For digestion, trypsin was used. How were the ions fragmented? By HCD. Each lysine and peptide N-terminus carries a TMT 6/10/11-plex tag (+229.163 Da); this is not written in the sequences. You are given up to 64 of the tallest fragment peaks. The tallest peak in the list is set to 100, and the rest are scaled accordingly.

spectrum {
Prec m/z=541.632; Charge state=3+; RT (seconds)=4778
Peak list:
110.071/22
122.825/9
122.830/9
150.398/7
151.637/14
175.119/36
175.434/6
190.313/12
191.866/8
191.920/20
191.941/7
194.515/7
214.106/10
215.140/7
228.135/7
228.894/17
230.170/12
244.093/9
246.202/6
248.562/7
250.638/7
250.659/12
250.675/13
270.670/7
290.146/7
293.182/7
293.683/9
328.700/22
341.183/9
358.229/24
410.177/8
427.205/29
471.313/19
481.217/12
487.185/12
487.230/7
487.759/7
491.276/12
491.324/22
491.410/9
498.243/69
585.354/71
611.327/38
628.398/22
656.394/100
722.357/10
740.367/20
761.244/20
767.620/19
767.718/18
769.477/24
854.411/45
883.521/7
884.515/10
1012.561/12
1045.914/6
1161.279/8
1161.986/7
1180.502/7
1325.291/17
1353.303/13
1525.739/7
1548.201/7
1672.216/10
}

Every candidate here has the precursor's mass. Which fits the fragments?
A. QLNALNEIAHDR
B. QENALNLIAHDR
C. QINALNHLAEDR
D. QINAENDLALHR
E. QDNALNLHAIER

It is A, QLNALNEIAHDR. Matched fragment ions of the b and y series: 15 for A, 8 for B, 10 for C, 5 for D and 2 for E.

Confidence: 99%
Fragment annotation:
b4 656.394
b3 585.354
y4 498.243
y7 854.411
y5 611.327
y1 175.119
y3 427.205
b5 769.477
b1 358.229
a4 628.398
imm H 110.071
y6 740.367
b2 471.313
cleaved tag 230.170
y4-NH3 481.217
b7 1012.561
y3^2 214.106
y6-H2O 722.357
internal NE 244.093
y3-NH3 410.177
y2 290.146
b6 883.521
internal LN 228.135